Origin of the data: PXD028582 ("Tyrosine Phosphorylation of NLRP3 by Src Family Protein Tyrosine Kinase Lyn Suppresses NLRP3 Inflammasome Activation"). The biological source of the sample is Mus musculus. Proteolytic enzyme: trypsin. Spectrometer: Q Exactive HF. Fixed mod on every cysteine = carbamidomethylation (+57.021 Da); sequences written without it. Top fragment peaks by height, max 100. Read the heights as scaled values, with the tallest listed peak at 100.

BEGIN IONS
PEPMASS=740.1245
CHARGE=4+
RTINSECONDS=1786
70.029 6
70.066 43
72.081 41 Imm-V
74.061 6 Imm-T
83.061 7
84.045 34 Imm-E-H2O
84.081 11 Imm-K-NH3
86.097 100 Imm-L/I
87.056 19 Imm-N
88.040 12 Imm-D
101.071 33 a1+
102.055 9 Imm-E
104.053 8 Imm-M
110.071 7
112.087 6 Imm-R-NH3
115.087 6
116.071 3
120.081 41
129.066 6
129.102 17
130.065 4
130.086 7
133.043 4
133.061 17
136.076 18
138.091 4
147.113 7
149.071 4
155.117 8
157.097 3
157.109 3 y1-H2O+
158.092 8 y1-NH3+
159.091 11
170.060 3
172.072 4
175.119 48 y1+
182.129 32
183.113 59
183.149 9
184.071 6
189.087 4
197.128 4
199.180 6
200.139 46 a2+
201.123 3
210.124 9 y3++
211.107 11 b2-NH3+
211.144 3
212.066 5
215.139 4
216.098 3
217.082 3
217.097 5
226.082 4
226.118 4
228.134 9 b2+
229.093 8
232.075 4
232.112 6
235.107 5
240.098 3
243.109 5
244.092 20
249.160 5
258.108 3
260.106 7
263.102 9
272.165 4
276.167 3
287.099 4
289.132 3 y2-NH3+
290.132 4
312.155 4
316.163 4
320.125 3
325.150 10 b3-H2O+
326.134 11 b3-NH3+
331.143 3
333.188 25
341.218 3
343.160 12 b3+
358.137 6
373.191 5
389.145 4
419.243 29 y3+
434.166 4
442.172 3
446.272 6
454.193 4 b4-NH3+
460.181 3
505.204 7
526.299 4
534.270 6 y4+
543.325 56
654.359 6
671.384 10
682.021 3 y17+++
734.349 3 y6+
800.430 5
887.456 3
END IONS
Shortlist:
1. QVDQLTNDKARVEVERDNLAEDIMR, 0.90
Mods: none
Chemical formula: C121H205N39O45S
Monoisotopic mass: 2956.4672 Da
Explained intensity: 44%
Cleavages seen: 7 of 24
From protein: Vimentin (Vim, P20152)
Organism: Mus musculus
Measured neutral mass: 2956.469 Da
Order not fixed by the main ion series: Q1-V2, Q4-D8, K9-L19, A20-E21, I23-M24